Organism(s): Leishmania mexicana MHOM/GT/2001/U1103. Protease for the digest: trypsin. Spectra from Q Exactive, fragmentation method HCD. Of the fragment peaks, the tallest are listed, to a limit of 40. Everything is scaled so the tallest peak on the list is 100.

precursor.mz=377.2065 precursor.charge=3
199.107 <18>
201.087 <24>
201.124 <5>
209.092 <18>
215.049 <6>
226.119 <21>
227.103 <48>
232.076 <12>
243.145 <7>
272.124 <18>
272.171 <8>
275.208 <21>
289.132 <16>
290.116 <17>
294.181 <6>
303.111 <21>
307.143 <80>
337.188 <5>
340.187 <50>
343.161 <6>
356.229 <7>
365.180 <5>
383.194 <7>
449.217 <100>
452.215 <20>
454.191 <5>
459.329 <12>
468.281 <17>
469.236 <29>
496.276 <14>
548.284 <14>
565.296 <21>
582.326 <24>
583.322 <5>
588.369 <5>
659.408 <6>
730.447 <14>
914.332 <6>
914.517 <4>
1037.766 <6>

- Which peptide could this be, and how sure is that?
  NKPELVAAC[Carbamidomethyl]K
Est. probability: 0.99

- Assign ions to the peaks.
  {"internal PE-CO": 199.107, "internal PE-H2O": 209.092, "b2-NH3": 226.119, "internal PE": 227.103, "internal AC[Carbamidomethyl]": 232.076, "b2": 243.145, "y2-H2O": 289.132, "y2-NH3": 290.116, "internal AAC[Carbamidomethyl]": 303.111, "y2": 307.143, "internal PEL": 340.187, "y4": 449.217, "b4-NH3": 452.215, "internal KPEL": 468.281, "b4": 469.236, "y5": 548.284, "b5-NH3": 565.296, "b5": 582.326}
Probably mixed in: VTAEAAEAIKK, 3+, precursor 377.55. Ions: b2 201.124, y2 275.208, y4 459.329, y5 588.369, y6 659.408, y7 730.447